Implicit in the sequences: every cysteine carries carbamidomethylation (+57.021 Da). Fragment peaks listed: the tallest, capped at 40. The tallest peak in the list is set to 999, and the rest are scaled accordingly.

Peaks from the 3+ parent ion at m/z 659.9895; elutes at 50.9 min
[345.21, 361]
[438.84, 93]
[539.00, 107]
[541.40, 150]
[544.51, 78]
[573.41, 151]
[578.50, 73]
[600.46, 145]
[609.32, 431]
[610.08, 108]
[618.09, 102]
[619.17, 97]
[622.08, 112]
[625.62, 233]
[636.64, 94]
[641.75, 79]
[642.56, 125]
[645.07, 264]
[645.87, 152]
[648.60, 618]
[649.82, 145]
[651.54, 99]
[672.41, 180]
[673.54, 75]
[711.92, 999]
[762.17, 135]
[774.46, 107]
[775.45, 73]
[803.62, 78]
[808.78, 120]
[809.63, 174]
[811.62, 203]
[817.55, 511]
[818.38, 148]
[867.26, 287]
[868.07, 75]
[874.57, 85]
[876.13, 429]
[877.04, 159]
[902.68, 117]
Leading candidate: no confident match

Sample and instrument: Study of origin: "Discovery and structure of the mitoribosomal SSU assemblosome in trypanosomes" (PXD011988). The sample is from Trypanosoma brucei brucei TREU927. Affinity-purified small subunit assembly intermediate of the Trypanosoma brucei mitochondrial ribosome was analysed by LC-MS/MS to inventory mitoribosomal proteins and maturation factors. The inventory supported a cryo-EM structure. No comparison groups are designed. The sample: strain: TREU927; material: affinity-purified mitoribosomal small subunit assembly intermediate. The digesting enzyme was trypsin. Note that the instrument was LTQ Orbitrap Elite. Low-resolution MS/MS; allow 0.5 m/z on fragment masses.